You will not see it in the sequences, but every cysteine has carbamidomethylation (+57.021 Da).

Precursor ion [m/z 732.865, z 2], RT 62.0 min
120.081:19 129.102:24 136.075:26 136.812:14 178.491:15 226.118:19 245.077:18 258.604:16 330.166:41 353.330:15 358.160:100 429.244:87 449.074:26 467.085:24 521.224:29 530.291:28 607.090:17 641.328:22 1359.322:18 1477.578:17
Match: (ac)-SDLYATIETPQGK
Estimated confidence: 99%
Molecular formula: C64H101N15O24; Calculated mass: 1463.7144 Da; Protein match: Aldehyde dehydrogenase (KXV57_007709, A0A9P8NGH2); Residues: 2-14; Organism: Aspergillus fumigatus; Residues the ladder does not order: S1-D2, A5-E8, P10-K13
Assignments: y4+ = 429.244, y5+ = 530.291, b2+ = 245.077, b3+ = 358.160, b4+ = 521.224, y1-H2O+ = 129.102, y6-H2O+ = 641.328, PQ internal = 226.118, immonium Y = 136.075

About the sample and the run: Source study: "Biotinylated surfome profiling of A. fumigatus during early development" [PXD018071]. organism=Aspergillus fumigatus CEA10. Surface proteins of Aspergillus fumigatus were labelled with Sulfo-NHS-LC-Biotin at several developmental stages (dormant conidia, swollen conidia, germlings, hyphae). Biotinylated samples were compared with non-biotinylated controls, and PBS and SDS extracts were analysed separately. Conditions of this sample: strain: CEA10; extract: SDS buffer extract. The proteins were cleaved with trypsin. Recorded on Q Exactive HF.